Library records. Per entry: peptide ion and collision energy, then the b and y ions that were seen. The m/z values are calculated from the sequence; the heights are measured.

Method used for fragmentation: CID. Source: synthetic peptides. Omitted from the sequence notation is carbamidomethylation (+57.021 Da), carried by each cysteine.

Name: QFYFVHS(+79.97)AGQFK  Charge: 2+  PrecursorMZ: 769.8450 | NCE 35
717.297 = 100 "y6"
550.298 = 93 "y5"
559.229 = 78 "b9²⁺"
854.356 = 67 "y7"
632.282 = 60 "y10²⁺"
705.816 = 49 "y11²⁺"
439.198 = 48 "b3"
294.181 = 47 "y2"
685.334 = 43 "b5"
479.261 = 40 "y4"
422.240 = 35 "y3"
623.258 = 32 "b10²⁺"
1100.492 = 32 "y9"
953.424 = 31 "y8"
696.792 = 28 "b11²⁺"
822.393 = 26 "b6"
411.700 = 20 "b6²⁺"
276.134 = 19 "b2"
1263.556 = 13 "y10"
477.216 = 12 "y8²⁺"
586.266 = 11 "b4"
1245.509 = 11 "b10"
1392.577 = 10 "b11"
427.681 = 8 "y7²⁺"
530.718 = 8 "b8²⁺"
989.392 = 5 "b7"
1117.450 = 5 "b9"
1410.624 = 5 "y11"
495.199 = 4 "b7²⁺"
359.152 = 2 "y6²⁺"
1060.429 = 2 "b8"

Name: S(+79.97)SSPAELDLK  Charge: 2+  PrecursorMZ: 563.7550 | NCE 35
785.440 = 100 "y7"
260.197 = 76 "y2"
488.308 = 62 "y4"
375.224 = 48 "y3"
872.472 = 29 "y8"
393.224 = 28 "y7²⁺"
436.740 = 24 "y8²⁺"
867.313 = 23 "b8"
639.202 = 19 "b6"
510.160 = 18 "b5"
255.038 = 17 "b2"
617.350 = 15 "y5"
980.397 = 14 "b9"
752.286 = 13 "b7"
342.070 = 9 "b3"
688.388 = 9 "y6"
480.256 = 5 "y9²⁺"
439.122 = 4 "b4"
344.697 = 2 "y6²⁺"

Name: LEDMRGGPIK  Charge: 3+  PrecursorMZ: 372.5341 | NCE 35
437.234 = 100 "y8²⁺"
501.755 = 70 "y9²⁺"
380.176 = 55 "b7²⁺"
358.161 = 32 "b3"
243.134 = 19 "b2"
471.293 = 10 "y5"
147.113 = 4 "y1"
428.703 = 4 "b8²⁺"
485.245 = 3 "b9²⁺"
357.250 = 2 "y3"
314.200 = 1 "y6²⁺"

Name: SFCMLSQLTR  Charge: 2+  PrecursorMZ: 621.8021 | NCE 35
604.341 = 100 "y5"
504.752 = 75 "y8²⁺"
967.438 = 42 "b8"
848.466 = 34 "y7"
276.167 = 32 "y2"
717.425 = 32 "y6"
389.251 = 26 "y3"
1008.497 = 25 "y8"
517.309 = 23 "y4"
578.286 = 23 "y9²⁺"
639.263 = 23 "b5"
1068.485 = 23 "b9"
395.138 = 19 "b3"
526.179 = 15 "b4"
726.295 = 13 "b6"
854.354 = 13 "b7"
235.108 = 9 "b2"
302.674 = 6 "y5²⁺"
424.737 = 2 "y7²⁺"
175.119 = 1 "y1"
359.216 = 1 "y6²⁺"

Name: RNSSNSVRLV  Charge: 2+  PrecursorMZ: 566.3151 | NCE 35
451.234 = 100 "b8²⁺"
507.776 = 53 "b9²⁺"
975.522 = 30 "y9"
745.359 = 23 "b7"
861.479 = 23 "y8"
646.290 = 20 "b6"
774.447 = 13 "y7"
486.340 = 10 "y4"
559.258 = 10 "b5"
231.170 = 7 "y2"
271.151 = 7 "b2"
387.271 = 7 "y3"
445.215 = 7 "b4"
488.265 = 7 "y9²⁺"
573.372 = 7 "y5"
687.415 = 7 "y6"
323.649 = 3 "b6²⁺"
358.183 = 3 "b3"

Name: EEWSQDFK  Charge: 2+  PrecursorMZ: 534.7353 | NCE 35
624.299 = 100 "y5"
405.693 = 70 "y6²⁺"
409.208 = 49 "y3"
810.378 = 32 "y6"
294.181 = 25 "y2"
259.092 = 6 "b2"
775.289 = 6 "b6"
445.172 = 5 "b3"
660.262 = 3 "b5"
470.214 = 2 "y7²⁺"
922.358 = 2 "b7"
939.421 = 1 "y7"

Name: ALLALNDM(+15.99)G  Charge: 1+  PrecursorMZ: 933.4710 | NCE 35
565.229 = 100 "y5"
636.266 = 90 "y6"
749.350 = 73 "y7"
452.145 = 65 "y4"
858.439 = 65 "b8"
711.404 = 63 "b7"
482.334 = 32 "b5"
596.377 = 31 "b6"
369.250 = 26 "b4"
338.102 = 11 "y3"
298.213 = 8 "b3"
862.434 = 3 "y8"

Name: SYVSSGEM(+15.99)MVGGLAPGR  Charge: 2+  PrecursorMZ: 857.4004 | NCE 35
1385.608 = 100 "b14"
329.193 = 68 "y3"
627.357 = 54 "y7"
400.230 = 48 "y4"
1314.570 = 47 "b13"
1087.443 = 28 "b10"
682.818 = 17 "y14²⁺"
570.336 = 16 "y6"
726.426 = 14 "y8"
732.353 = 13 "y15²⁺"
1190.566 = 13 "y12"
1364.630 = 12 "y14"
813.884 = 9 "y16²⁺"
1144.465 = 9 "b11"
1277.598 = 8 "y13"
988.375 = 7 "b9"
1004.502 = 7 "y10"
513.314 = 6 "y5"
1133.544 = 5 "y11"
639.302 = 3 "y13²⁺"
710.299 = 3 "b7"
1201.486 = 3 "b12"
1539.682 = 3 "b16"
350.171 = 2 "b3"
524.235 = 2 "b5"
595.786 = 2 "y12²⁺"
251.103 = 1 "b2"
437.203 = 1 "b4"
567.276 = 1 "y11²⁺"
581.257 = 1 "b6"
1482.660 = 1 "b15"

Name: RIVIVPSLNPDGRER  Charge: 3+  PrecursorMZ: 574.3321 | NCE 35
259.146 = 100 "y4²⁺"
782.944 = 94 "y14²⁺"
773.939 = 61 "b14²⁺"
581.413 = 42 "b5"
1204.705 = 35 "b11"
365.186 = 34 "y6²⁺"
726.402 = 32 "y13²⁺"
765.498 = 31 "b7"
992.625 = 25 "b9"
878.582 = 21 "b8"
482.345 = 17 "b4"
517.284 = 17 "y4"
676.868 = 14 "y12²⁺"
709.417 = 14 "b13²⁺"
422.207 = 12 "y7²⁺"
175.119 = 11 "y1"
729.364 = 11 "y6"
620.326 = 8 "y11²⁺"
545.343 = 7 "b10²⁺"
304.162 = 6 "y2"
478.749 = 6 "y8²⁺"
678.466 = 6 "b6"
632.311 = 5 "y5"
316.659 = 4 "y5²⁺"
369.261 = 4 "b3"
522.265 = 4 "y9²⁺"
185.134 = 3 "b3²⁺"
241.676 = 3 "b4²⁺"
270.192 = 3 "b2"
339.737 = 3 "b6²⁺"
460.263 = 3 "y3"
843.407 = 3 "y7"
230.635 = 2 "y3²⁺"
383.253 = 2 "b7²⁺"
496.816 = 2 "b9²⁺"
602.856 = 2 "b11²⁺"
631.367 = 2 "b12²⁺"
1140.576 = 2 "y10"
1089.678 = 1 "b10"